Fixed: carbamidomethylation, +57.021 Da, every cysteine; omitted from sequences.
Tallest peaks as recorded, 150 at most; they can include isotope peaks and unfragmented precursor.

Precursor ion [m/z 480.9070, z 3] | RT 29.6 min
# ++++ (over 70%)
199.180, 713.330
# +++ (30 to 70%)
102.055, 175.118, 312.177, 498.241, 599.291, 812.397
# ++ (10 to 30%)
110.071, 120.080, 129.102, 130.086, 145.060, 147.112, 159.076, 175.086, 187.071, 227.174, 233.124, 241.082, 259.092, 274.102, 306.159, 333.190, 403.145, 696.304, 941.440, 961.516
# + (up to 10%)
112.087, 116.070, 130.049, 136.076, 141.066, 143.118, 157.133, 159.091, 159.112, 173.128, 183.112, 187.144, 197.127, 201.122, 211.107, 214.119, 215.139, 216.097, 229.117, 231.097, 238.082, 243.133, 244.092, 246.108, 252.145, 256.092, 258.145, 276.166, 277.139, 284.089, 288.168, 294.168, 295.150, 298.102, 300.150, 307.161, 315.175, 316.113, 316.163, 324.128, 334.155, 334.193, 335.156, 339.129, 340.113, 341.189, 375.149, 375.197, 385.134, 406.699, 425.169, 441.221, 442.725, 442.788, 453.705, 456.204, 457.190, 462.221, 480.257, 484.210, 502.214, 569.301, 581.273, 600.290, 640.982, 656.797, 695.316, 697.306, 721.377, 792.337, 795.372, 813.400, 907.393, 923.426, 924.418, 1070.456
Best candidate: LLSGEEVNTGEHR
ID confidence: very strong
Elemental formula: C59H97N19O23; Bonds covered: 9 of 12
Peaks accounted for:
102.055 E immonium
110.071 H immonium
112.087 R-NH3 immonium
141.066 int. TG-H2O
145.060 int. SG
159.076 int. TG
173.128 int. LS-CO
175.118 y1
183.112 int. LS-H2O
187.071 int. GE
199.180 a2
201.122 int. LS
211.107 int. EV-H2O
214.119 int. VN
216.097 int. NT
227.174 b2
229.117 int. EV
231.097 int. EE-CO
241.082 int. EE-H2O
256.092 int. SGE-H2O
258.145 int. LSG
259.092 int. EE
274.102 int. SGE
294.168 y2-H2O
295.150 y2-NH3
298.102 int. GEE-H2O
300.150 y5 2+
312.177 y2
316.113 int. GEE
324.128 int. GEH
403.145 int. SGEE
406.699 y7 2+
441.221 y3
462.221 y8-H2O 2+
498.241 y4
581.273 y5-H2O
599.291 y5
600.290 y5 isotope
695.316 y6-H2O
696.304 y6-NH3
697.306 y6-NH3 isotope
713.330 y6
795.372 y7-NH3
812.397 y7
813.400 y7 isotope
923.426 y8-H2O
924.418 y8-NH3
941.440 y8

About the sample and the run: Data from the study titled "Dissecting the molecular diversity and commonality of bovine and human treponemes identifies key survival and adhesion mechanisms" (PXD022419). Experimental condition: material: cell pellet. The peptides result from digestion with trypsin. Spectra were acquired on Q Exactive.